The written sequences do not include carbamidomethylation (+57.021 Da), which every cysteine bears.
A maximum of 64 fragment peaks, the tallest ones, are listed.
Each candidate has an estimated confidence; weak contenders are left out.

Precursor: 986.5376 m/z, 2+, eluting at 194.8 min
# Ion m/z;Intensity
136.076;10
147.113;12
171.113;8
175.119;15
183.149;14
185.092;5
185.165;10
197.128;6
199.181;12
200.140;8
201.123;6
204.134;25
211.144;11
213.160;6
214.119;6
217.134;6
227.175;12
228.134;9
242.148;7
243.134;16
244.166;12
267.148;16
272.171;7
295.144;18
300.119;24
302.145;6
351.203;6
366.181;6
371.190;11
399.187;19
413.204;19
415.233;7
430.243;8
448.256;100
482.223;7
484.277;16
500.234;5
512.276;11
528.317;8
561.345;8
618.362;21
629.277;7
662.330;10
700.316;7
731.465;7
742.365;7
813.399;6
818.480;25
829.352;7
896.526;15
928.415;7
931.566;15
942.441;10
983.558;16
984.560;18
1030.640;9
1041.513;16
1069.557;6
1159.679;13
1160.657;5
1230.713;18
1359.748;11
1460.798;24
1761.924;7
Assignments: 147.113 (y1), 204.134 (y2), 351.203 (y3), 448.256 (y4), 561.345 (y5), 618.362 (y6), 818.480 (y8), 931.566 (y9), 1030.640 (y10), 1159.679 (y11), 1230.713 (y12), 1359.748 (y13), 1460.798 (y14), 1761.924 (y17), 211.144 (b2), 413.204 (b4), 512.276 (b5), 742.365 (b7), 813.399 (b8), 942.441 (b9), 1041.513 (b10), 430.243 (y4-H2O), 183.149 (a2), 484.277 (a5), 171.113 (internal LG), 185.092 (internal PS), 185.165 (internal VI-CO), 201.123 (internal VT), 213.160 (internal VI), 300.119 (internal PSD), 399.187 (internal PSDV), 415.233 (internal GLPF), 500.234 (internal PSDVT), 629.277 (internal PSDVTE)
Hits:
1. LPSDVTEAEVISLGLPFGK (0.99)
Modified residues: none | Elemental formula: C90H146N20O29 | Error: +2.1 ppm | Share of listed intensity explained: 63% | Bonds covered: 15 of 18 | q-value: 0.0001 | Protein's organism: Taeniopygia guttata | Observed mass: 1971.061 Da | Residues the ladder does not order: L1-P2, S3-D4, S12-L13

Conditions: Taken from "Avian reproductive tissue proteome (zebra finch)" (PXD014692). The origin of the sample is Taeniopygia guttata. Sample conditions: run type: fraction series; extract: RIPA buffer protein extract, SDS-PAGE in-gel tryptic digest. Protease for the digest: trypsin. Instrument used: Q Exactive. Fragmentation used: HCD.